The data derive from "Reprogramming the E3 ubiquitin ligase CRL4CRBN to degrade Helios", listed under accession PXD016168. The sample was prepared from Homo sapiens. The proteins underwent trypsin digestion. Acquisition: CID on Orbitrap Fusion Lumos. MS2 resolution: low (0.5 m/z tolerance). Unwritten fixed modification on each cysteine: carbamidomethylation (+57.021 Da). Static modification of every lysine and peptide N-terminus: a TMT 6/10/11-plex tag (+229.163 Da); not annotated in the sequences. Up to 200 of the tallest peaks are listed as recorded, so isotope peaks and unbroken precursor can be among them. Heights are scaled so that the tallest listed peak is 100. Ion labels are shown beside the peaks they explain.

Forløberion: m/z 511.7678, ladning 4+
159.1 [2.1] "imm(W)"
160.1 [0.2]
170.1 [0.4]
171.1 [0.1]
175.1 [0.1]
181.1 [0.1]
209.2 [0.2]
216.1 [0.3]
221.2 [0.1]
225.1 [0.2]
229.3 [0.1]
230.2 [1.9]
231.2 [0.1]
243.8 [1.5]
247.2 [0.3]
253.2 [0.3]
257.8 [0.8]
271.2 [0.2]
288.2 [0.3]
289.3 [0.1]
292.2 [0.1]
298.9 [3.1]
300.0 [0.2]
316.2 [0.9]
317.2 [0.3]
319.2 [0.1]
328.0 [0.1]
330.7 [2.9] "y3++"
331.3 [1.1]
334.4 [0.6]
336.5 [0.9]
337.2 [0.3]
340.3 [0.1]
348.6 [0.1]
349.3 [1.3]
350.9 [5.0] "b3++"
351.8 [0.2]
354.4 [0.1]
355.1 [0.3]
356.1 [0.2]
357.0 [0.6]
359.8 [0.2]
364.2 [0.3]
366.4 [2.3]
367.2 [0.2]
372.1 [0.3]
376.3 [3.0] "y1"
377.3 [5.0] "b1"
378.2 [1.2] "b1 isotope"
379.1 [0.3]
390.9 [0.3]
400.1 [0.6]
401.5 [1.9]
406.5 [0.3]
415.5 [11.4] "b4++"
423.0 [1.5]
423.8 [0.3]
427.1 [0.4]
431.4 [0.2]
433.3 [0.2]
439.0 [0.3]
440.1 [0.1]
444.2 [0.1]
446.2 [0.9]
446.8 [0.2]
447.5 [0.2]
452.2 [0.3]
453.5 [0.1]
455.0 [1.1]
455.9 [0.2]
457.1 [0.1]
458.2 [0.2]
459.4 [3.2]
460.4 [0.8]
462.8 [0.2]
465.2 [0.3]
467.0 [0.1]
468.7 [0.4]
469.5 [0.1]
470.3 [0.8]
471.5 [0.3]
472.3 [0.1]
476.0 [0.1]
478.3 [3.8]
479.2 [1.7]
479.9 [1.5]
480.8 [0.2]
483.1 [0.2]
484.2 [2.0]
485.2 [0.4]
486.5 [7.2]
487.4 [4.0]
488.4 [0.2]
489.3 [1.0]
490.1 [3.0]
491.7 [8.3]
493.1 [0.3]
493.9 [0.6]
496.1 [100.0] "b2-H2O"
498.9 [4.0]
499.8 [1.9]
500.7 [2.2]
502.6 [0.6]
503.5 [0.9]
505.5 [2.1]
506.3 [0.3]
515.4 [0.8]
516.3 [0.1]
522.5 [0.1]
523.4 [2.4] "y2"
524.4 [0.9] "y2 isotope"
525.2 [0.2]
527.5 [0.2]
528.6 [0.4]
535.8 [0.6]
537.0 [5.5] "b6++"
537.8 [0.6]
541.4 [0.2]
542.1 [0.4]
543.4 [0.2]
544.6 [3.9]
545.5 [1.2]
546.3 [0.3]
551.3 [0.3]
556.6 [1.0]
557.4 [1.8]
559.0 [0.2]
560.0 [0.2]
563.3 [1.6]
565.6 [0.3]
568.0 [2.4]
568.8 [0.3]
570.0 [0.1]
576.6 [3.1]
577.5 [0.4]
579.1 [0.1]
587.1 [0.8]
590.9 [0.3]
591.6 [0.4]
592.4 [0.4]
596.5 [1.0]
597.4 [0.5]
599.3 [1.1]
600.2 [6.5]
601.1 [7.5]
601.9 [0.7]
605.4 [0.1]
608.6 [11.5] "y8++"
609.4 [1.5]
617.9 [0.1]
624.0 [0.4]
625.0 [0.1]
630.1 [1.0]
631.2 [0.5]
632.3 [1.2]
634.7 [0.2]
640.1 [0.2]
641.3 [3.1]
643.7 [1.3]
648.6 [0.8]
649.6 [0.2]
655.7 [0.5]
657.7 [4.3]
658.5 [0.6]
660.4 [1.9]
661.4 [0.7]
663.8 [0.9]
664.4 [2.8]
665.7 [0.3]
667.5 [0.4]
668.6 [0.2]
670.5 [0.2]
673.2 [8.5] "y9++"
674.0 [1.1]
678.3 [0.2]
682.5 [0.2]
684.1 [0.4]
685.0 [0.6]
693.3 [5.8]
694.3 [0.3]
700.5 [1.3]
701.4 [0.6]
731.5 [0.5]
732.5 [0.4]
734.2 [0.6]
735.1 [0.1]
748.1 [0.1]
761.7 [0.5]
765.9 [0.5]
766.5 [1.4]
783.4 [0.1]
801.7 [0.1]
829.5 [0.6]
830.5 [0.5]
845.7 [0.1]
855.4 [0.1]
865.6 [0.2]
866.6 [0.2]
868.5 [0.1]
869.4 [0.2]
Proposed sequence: FHWEQDQIAHM(+15.99)K
Certainty: near certain
Elemental formula: C87[13C]8H140N22[15N]2O24S
Mass error: +0.9 ppm
Explained intensity: 49%
Protein: ATP-binding cassette sub-family F member 2 (ABCF2, Q9UG63)
Taxon: Homo sapiens
Residues whose order the peaks leave open: H2-W3, Q5-D6, Q7-A9